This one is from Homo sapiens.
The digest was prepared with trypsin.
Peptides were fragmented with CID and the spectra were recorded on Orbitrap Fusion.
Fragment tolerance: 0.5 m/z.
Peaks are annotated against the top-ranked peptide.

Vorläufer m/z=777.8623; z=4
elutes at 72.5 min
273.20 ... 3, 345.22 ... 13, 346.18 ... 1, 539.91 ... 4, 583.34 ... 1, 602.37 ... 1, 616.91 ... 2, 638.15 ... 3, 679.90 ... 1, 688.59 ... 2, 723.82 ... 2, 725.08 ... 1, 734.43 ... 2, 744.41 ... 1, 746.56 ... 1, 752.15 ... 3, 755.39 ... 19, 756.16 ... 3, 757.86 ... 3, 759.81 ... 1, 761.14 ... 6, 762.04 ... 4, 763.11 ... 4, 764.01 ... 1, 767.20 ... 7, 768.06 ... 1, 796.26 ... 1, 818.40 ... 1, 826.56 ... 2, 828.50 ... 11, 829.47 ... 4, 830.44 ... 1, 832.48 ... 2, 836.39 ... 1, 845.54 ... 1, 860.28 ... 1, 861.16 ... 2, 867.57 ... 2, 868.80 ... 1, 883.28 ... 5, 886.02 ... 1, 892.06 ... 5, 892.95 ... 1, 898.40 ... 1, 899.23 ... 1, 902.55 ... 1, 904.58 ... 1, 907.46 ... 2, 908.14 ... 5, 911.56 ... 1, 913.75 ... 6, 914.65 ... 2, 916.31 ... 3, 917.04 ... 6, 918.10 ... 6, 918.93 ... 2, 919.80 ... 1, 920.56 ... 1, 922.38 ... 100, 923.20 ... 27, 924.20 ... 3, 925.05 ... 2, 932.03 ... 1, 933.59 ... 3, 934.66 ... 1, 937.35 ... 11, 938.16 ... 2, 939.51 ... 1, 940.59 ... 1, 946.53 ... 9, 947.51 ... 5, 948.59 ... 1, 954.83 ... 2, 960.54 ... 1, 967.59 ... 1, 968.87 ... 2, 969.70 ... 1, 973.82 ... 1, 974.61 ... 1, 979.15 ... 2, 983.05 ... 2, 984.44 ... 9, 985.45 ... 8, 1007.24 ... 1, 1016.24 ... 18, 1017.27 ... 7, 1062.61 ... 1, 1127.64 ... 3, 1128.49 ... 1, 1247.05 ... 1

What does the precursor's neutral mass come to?
3107.420 Da [(m/z − 1.00728) × 4].

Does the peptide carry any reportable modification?
Yes, the peptide carries a TMT 6/10/11-plex tag on the N-terminus, carbamidomethylation on C3, carbamidomethylation on C4, carbamidomethylation on C5, carbamidomethylation on C10, carbamidomethylation on C15 and carbamidomethylation on C20.

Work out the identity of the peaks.
345.22 [b1] | 539.91 [b6 2+] | 755.39 [b16-H2O 3+ or b16-NH3 3+] | 828.50 [y7] | 829.47 [y7 isotope] | 922.38 [b5] | 923.20 [b5 isotope] | 933.59 [b13 2+] | 946.53 [b21 3+] | 983.05 [b14 2+] | 984.44 [y8] | 1016.24 [y17 2+] | 1127.64 [y9-NH3] | 1128.49 [y9-NH3 isotope]

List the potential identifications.
1) (tmt)-DPC(cam)C(cam)C(cam)RPVTC(cam)QTTVC(cam)RPVTC(cam)VPR - high, 99%

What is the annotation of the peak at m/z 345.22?
The ion b1 accounts for m/z 345.22: the first residue (D), charge 1+.

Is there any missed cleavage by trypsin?
None.

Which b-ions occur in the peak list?
b1, b5, b6, b13, b14 and b21.

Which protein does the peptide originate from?
Keratin-associated protein 2-1 (KRTAP2-1, Q9BYU5), residues 27 to 49 (shared; other genes: 2).